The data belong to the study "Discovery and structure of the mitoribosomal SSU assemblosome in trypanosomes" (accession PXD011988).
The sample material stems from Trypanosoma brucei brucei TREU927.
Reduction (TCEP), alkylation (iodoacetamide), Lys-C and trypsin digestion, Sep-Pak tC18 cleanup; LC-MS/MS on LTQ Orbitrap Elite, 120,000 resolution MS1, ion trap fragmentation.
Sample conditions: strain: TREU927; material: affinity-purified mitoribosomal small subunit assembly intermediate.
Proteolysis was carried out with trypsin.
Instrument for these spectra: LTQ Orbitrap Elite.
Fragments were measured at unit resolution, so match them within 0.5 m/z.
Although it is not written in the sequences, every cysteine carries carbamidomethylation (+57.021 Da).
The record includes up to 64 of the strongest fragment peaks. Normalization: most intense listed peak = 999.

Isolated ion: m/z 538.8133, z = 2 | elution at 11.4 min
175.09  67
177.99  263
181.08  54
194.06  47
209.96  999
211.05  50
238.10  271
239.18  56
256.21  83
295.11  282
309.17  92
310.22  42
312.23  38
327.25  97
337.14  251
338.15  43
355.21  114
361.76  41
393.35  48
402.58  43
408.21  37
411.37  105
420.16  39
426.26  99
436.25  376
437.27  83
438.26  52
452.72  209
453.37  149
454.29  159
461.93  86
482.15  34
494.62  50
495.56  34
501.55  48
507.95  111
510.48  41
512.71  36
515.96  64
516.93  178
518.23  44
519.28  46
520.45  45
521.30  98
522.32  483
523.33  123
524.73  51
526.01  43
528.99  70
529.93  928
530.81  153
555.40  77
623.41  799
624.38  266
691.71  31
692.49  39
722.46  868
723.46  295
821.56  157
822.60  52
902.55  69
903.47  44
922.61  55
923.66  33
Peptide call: GPTVVTPLHR [0.99]
Modifications: none | Molecular formula: C48H81N15O13 | Calculated monoisotopic mass: 1075.6138 Da | Error: -1.7 ppm | Bond coverage: 7 of 9 | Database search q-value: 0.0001 | Source protein: Uncharacterized protein (Tb11.01.2170, Q383N9) | Observed mass: 1075.612 Da | Stretches of unproven order: G1-P2, P7-L8
Annotated peaks:
529.93,precursor-H2O²⁺
722.46,y6
623.41,y5
522.32,y4
436.25,b5-H2O
723.46,y6 13C
295.11,y2-NH3
238.10,b3-H2O
624.38,y5 13C
337.14,b4-H2O
454.29,b5
821.56,y7
523.33,y4 13C
355.21,b4
411.37,y7²⁺
426.26,a5
327.25,a4
461.93,y8²⁺
256.21,b3
437.27,b5-H2O 13C
555.40,b6
902.55,b9
175.09,y1
922.61,y8
822.60,y7 13C
903.47,b9 13C
361.76,y6²⁺
312.23,y2
408.21,y3-NH3
923.66,y8 13C